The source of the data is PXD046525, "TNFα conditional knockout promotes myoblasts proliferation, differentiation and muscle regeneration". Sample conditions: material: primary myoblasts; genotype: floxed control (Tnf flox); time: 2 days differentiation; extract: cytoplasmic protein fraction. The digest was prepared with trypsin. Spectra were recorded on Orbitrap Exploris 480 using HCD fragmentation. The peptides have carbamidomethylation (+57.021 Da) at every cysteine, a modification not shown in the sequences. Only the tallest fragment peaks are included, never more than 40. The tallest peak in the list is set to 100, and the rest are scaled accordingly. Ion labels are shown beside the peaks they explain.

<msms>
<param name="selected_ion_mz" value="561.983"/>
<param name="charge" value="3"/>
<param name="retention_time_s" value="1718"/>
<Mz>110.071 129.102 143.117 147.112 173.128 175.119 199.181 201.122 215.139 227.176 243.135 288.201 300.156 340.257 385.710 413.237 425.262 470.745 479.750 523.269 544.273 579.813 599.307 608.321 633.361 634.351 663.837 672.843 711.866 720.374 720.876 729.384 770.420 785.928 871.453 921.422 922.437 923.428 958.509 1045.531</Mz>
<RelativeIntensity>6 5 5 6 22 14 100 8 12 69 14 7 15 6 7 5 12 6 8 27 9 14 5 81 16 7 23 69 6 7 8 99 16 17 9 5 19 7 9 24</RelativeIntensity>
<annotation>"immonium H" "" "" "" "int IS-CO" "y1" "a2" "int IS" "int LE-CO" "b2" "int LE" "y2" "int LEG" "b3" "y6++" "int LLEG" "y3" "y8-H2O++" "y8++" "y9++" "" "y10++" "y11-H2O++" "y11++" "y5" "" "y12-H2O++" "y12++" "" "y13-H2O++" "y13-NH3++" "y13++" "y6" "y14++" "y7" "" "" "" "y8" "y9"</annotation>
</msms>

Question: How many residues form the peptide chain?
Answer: Its length is 15 residues.

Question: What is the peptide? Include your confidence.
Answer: LLLEGISSTHAHHLR (99%)

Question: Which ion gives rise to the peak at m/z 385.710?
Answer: m/z: 385.710 | Ion: y6++ | Description: the last 6 residues (HAHHLR), charge 2+